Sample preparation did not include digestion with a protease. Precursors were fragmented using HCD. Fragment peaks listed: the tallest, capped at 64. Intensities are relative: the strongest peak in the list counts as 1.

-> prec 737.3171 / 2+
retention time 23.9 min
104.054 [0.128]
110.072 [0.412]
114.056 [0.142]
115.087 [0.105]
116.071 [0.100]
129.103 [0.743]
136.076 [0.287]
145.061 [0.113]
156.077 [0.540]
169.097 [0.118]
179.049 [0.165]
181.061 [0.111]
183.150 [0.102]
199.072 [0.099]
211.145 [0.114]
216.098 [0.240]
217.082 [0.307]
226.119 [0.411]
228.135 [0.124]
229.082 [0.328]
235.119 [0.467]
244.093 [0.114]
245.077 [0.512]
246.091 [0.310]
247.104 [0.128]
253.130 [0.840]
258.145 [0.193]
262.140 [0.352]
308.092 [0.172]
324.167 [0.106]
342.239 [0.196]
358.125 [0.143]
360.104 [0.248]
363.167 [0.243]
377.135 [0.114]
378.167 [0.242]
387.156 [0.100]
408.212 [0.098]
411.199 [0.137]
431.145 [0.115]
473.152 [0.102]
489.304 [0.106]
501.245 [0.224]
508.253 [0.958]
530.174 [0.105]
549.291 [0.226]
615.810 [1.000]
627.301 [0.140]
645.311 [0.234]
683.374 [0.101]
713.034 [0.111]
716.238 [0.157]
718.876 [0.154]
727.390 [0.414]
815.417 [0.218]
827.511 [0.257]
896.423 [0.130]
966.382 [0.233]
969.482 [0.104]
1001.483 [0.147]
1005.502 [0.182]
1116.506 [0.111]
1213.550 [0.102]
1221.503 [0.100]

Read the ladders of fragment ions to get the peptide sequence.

Precursor at m/z 737.3171 and 2+, hence neutral mass 1472.620 Da.

y-ion ladder, read starting at the C-terminus, from H2O plus a proton (19.018):
y1 156.077: +137.059 = H
y2 253.130: +97.053 = P
y3 324.167: +71.037 = A
y4 411.199: +87.032 = S
y5 508.253: +97.054 = P
y6 645.311: +137.058 = H
y8 815.417: +170.106 = a gap that could be A + V, or G + L/I
y ion 1001.483: +186.066 = a gap that could be W, or A + D, or E + G
y ion 1116.506: +115.023 = D
From the final y ion to the whole peptide (MH+): 357.12 = an unread stretch

b ladder as read from the N-terminus, with a proton (1.007) as the base:
b1 114.056: +113.049 = A with the terminal +42.01
b2 229.082: +115.026 = D
b3 358.125: +129.043 = E
b4 473.152: +115.027 = D
b5 530.174: +57.022 = G
b ion 716.238: +186.064 = a gap that could be W, or A + D, or E + G
b ion 966.382: +250.144 = a gap that could be H + L/I
b ion 1221.503: +255.121 = an unread stretch
Taking water and the last b ion from MH+ leaves 234.11 = a gap that could be A + Y, or F + S, or H + P

From b 530.174, y 815.417 and the neutral mass: 129.04 = E
From b 716.238, y 815.417 and the neutral mass: 57.02 = G
From b 716.238, y 645.311 and the neutral mass: 113.09 = L/I

(+42.01)-ADEDGEGIHPSAPH matches; calculated mass 1472.617 Da. The masses do not tell L from I, so that choice is not read from the ladders.

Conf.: 99%
Explained peaks:
  110.072 immonium H
  114.056 b1
  156.077 y1
  229.082 b2
  235.119 y2-H2O
  244.093 internal GEG
  253.130 y2
  324.167 y3
  358.125 b3
  360.104 internal DED
  408.212 y8^2
  411.199 y4
  473.152 b4
  501.245 y10^2
  508.253 y5
  530.174 b5
  627.301 y6-H2O
  645.311 y6
  716.238 b7
  815.417 y8
  966.382 b9
  1001.483 y10
  1116.506 y11
  1221.503 b12